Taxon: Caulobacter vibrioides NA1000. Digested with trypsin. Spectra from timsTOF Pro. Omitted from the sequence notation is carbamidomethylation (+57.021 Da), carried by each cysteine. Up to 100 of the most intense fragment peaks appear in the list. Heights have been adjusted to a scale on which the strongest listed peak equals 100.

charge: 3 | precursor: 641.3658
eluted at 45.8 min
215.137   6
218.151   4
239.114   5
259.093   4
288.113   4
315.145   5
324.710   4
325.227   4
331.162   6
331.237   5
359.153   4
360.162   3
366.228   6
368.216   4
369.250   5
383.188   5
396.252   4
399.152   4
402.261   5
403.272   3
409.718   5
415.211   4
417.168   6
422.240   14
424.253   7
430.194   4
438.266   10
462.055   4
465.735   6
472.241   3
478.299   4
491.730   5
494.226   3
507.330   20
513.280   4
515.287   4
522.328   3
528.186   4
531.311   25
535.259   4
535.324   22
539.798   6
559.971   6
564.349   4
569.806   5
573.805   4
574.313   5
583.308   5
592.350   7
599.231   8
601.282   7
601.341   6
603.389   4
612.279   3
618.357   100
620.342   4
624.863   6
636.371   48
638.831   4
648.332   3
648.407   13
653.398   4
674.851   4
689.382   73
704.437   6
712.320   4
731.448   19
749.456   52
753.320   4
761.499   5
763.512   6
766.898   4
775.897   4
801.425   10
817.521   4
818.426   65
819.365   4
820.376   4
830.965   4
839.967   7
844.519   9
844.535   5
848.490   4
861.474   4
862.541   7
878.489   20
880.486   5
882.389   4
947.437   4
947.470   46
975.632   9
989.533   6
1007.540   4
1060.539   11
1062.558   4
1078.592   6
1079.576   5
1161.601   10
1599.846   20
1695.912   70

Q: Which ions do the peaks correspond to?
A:
618.357,y6
689.382,y7
1695.912,y16
818.426,y8
636.371,int(PPLNLT)
947.470,y9
531.311,y5
535.324,int(PPLNL)
422.240,int(PPLN)
648.407,b6
1060.539,y10
1161.601,y11
975.632,b9
862.541,b8
215.137,int(LT)
761.499,b7
409.718,y8^2
844.535,b8-H2O
331.237,y3
218.151,y2
259.093,int(EE)
403.272,b4-H2O

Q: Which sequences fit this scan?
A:
  LLPPLNLTIEEASEAIAK | confident, 99%

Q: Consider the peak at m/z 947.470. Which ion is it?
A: m/z 947.470 is assigned as y9, that is, the last 9 residues (EEASEAIAK), charge 1+.

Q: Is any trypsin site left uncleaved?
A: Missed sites: 0.

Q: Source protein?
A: Acetylornithine aminotransferase 2 (argD2, Q9A652), residues 374 to 391.

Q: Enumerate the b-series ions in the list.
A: b6, b7, b8 and b9.